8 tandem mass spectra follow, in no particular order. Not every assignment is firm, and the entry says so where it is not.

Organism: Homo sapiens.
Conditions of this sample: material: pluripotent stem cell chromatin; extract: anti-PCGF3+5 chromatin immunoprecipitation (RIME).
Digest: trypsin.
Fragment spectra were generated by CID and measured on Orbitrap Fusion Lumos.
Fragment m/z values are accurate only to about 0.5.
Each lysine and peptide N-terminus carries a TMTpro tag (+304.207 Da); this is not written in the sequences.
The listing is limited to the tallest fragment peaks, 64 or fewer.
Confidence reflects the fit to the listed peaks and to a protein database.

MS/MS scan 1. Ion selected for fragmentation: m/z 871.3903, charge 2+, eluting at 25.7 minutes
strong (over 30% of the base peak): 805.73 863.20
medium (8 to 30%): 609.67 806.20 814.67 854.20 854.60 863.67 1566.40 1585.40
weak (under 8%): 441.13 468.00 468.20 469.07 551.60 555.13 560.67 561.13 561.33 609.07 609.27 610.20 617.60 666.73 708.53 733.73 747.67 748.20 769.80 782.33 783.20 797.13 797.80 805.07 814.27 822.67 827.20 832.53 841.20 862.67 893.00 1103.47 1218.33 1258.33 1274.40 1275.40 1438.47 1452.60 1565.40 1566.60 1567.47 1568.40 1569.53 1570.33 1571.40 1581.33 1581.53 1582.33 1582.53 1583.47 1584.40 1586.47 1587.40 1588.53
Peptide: YSGGNYRDNYDN
Estimated confidence: 0.70
Ions assigned:
ion	m/z
y_11	1274.40
b_1	468.20
b_2	555.13
b_5	783.20
b_8^2+	609.67
b_11^2+	805.73
prec-NH3^2+	863.20
y_11 isotope	1275.40

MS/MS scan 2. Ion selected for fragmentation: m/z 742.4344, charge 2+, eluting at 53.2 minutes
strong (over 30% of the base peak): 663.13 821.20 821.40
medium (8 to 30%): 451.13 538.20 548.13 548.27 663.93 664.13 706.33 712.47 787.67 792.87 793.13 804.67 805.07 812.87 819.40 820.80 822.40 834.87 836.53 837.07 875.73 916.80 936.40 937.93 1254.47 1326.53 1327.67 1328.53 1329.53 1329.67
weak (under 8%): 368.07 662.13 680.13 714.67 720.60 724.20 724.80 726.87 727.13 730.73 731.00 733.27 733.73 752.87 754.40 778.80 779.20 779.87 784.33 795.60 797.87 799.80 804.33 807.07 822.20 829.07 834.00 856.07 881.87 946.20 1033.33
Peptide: DQDGLISK
Estimated confidence: 0.30
Ions assigned:
ion	m/z
y_1	451.13
y_2	538.20
y_5	821.40
y_6	936.40
b_2	548.13
b_3	663.13
b_7	1033.33
y_5-NH3	804.33
prec-H2O^2+	733.27

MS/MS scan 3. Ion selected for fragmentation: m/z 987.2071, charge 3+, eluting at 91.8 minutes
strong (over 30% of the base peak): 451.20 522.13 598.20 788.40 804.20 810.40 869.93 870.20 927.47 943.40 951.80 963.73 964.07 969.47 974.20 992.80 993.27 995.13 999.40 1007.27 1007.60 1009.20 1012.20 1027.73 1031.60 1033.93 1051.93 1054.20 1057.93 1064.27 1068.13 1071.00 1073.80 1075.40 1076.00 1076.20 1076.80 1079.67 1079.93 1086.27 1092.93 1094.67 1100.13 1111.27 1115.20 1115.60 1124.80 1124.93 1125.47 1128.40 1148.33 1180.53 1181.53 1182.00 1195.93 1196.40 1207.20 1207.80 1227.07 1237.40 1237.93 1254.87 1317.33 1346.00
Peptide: not identified

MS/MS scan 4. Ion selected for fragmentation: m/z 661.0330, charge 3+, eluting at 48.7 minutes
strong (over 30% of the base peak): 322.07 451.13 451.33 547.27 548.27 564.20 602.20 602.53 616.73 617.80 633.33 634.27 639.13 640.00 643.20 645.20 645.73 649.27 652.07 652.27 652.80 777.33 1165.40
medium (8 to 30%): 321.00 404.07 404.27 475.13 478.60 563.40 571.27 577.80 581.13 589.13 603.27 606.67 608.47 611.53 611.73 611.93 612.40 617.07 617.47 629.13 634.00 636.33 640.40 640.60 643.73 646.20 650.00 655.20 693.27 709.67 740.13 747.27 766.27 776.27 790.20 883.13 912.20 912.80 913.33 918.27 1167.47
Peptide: unassigned

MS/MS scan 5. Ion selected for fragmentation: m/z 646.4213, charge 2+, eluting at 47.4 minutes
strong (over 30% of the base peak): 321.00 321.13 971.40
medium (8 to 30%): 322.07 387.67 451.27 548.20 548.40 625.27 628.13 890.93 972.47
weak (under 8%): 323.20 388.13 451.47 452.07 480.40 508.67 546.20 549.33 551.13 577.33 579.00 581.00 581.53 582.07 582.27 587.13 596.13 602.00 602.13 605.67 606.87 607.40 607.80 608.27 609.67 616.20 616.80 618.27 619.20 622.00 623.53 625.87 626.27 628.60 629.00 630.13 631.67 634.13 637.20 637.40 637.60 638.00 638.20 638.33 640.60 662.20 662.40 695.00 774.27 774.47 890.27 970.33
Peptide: no confident match

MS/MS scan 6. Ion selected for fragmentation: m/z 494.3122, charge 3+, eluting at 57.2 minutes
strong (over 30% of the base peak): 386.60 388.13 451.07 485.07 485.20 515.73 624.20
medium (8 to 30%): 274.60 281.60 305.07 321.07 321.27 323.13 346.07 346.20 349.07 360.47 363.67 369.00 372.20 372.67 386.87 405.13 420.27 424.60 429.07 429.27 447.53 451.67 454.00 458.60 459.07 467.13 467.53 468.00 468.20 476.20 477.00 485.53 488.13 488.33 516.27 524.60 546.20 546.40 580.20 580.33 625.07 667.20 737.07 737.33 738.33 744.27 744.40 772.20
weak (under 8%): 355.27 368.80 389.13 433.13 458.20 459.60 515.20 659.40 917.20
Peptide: LQLLEEK
Estimated confidence: 0.60
Ions assigned:
ion	m/z
y_2	580.20
y_3^2+	355.27
b_2	546.40
b_3	659.40
b_4^2+	386.60
b_6^2+	515.73
y_1-H2O	433.13
y_1 or b_5^2+	451.07
prec-H2O^3+	488.33

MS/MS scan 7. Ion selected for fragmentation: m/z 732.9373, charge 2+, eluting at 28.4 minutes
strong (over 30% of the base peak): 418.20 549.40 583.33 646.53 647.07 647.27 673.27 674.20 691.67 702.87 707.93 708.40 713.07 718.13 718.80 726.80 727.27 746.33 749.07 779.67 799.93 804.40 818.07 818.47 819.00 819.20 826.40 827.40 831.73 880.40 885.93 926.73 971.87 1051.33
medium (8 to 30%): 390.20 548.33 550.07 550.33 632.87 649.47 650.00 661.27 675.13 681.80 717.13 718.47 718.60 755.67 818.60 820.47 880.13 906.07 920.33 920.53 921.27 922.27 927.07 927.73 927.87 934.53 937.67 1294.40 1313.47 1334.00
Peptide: unidentified

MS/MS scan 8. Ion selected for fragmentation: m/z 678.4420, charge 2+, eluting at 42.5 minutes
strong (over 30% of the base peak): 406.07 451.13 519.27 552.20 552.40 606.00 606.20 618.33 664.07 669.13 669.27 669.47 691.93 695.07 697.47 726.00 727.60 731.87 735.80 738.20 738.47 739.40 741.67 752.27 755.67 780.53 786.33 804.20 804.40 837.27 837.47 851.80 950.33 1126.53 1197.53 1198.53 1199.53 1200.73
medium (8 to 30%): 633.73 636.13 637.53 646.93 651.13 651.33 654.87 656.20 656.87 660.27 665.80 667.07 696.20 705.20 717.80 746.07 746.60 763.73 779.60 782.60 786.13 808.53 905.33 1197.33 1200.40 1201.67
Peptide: TLVSVTK
Estimated confidence: 0.85
Mods: only the fixed ones
Precursor mass error: +1.0 ppm
Explained intensity: 28%
Residues the ladder does not order: none
Ions assigned:
ion	m/z
y_1	451.13
y_2	552.20
y_3	651.13
y_4	738.20
y_5	837.47
y_6	950.33
b_1	406.07
b_2	519.27
b_3	618.33
b_4	705.20
b_5	804.20
b_6	905.33
prec-H2O^2+	669.13